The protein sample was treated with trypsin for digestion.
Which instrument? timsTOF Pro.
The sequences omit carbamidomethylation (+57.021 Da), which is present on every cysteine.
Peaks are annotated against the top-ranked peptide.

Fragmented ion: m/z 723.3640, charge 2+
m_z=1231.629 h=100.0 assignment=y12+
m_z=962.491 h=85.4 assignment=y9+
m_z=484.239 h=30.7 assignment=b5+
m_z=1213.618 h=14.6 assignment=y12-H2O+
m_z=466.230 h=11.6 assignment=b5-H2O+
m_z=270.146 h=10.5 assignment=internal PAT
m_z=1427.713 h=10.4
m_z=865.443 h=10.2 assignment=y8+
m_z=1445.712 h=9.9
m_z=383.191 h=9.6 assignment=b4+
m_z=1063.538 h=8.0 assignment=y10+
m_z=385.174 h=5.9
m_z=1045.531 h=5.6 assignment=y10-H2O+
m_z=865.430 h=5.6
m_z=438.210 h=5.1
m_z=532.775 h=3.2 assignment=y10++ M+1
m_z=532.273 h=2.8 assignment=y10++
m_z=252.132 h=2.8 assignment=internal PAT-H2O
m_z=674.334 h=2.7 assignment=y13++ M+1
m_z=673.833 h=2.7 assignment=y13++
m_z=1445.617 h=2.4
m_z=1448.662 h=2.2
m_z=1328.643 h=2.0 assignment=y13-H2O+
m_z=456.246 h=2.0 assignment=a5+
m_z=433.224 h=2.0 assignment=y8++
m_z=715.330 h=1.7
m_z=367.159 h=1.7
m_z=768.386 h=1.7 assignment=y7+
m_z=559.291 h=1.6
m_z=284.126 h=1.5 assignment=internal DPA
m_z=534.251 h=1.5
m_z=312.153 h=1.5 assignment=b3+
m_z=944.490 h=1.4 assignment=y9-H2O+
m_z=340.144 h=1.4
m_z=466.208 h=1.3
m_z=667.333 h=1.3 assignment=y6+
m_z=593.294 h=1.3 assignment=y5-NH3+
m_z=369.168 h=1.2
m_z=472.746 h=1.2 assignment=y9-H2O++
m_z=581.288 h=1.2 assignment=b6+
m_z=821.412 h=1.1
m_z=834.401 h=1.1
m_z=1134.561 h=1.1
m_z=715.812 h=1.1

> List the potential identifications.
1) VDPATPPTGQAYTK | firm

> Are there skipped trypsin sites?
Missed cleavages: none.

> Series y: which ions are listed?
y6, y7, y8, y9, y10, y12 and y13.